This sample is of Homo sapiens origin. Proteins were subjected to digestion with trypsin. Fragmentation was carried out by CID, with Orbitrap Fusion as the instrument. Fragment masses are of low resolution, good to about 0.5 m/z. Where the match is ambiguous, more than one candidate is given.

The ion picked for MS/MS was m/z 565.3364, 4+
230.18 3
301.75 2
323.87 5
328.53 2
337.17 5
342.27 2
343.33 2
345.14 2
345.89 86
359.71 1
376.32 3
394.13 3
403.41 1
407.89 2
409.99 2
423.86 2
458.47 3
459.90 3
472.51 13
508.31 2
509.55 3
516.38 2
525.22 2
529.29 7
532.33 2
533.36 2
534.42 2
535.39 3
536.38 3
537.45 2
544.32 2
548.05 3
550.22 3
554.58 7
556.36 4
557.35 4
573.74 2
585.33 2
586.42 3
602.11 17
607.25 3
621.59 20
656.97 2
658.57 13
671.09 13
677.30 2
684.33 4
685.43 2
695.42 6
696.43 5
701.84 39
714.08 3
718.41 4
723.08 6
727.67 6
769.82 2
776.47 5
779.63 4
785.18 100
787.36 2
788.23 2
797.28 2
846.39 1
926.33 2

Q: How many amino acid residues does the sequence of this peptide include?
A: 16 residues.

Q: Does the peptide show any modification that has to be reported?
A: Yes, it is modified: a TMT 6/10/11-plex tag on the N-terminus and a TMT 6/10/11-plex tag on K15.

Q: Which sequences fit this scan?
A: [TMT6plex]-SREVLELGQVLDTGK[TMT6plex]R [99%]

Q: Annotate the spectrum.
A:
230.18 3 unknown
301.75 2 unknown
323.87 5 unknown
328.53 2 unknown
337.17 5 unknown
342.27 2 unknown
343.33 2 unknown
345.14 2 unknown
345.89 86 y4^2
359.71 1 unknown
376.32 3 unknown
394.13 3 unknown
403.41 1 unknown
407.89 2 unknown
409.99 2 unknown
423.86 2 unknown
458.47 3 unknown
459.90 3 unknown
472.51 13 b6^2
508.31 2 unknown
509.55 3 unknown
516.38 2 unknown
525.22 2 unknown
529.29 7 unknown
532.33 2 unknown
533.36 2 unknown
534.42 2 unknown
535.39 3 unknown
536.38 3 unknown
537.45 2 unknown
544.32 2 unknown
548.05 3 unknown
550.22 3 unknown
554.58 7 unknown
556.36 4 unknown
557.35 4 unknown
573.74 2 unknown
585.33 2 b3-17
586.42 3 unknown
602.11 17 y9^2
607.25 3 unknown
621.59 20 b9^2
656.97 2 unknown
658.57 13 y10^2
671.09 13 b10^2
677.30 2 unknown
684.33 4 unknown
685.43 2 unknown
695.42 6 unknown
696.43 5 unknown
701.84 39 unknown
714.08 3 unknown
718.41 4 unknown
723.08 6 y11^2
727.67 6 b11^2
769.82 2 unknown
776.47 5 unknown
779.63 4 y12^2
785.18 100 b12^2
787.36 2 unknown
788.23 2 unknown
797.28 2 unknown
846.39 1 unknown
926.33 2 unknown

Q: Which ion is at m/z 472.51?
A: The ion b6^2 accounts for m/z 472.51: the first 6 residues (SREVLE), charge 2+.